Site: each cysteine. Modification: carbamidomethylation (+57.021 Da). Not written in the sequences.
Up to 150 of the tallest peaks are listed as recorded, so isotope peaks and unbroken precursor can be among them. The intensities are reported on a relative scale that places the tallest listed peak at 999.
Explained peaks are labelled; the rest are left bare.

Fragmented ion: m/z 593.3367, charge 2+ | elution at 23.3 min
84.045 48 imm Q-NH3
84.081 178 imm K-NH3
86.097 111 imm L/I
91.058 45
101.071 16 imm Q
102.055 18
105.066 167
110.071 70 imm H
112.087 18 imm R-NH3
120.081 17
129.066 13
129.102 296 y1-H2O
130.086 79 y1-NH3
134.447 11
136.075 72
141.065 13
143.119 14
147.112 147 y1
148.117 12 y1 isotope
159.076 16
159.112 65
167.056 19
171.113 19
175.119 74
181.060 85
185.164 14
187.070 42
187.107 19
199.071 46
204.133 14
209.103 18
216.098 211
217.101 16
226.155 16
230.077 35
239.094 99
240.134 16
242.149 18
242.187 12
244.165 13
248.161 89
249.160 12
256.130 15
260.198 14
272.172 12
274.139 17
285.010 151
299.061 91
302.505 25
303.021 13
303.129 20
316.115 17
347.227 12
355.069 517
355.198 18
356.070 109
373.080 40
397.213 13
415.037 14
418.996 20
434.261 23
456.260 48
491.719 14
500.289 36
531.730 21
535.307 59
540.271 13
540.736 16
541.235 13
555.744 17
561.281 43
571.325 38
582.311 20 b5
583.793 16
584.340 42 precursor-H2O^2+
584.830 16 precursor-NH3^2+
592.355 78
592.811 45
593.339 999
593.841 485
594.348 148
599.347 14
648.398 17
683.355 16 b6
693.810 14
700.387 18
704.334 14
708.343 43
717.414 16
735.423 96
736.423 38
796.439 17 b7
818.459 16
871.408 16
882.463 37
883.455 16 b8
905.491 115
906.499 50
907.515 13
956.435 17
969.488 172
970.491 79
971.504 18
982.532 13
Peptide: KTQHSTLSRK 0.55; SVSVLTPNGRR 0.20
The evidence is split between these peptides.
Precursor neutral mass: 1184.659 Da

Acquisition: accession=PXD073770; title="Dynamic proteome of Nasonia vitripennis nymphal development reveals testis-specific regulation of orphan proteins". The sample comes from Nasonia vitripennis. The proteins had been digested by trypsin. The spectra were recorded on Q Exactive HF.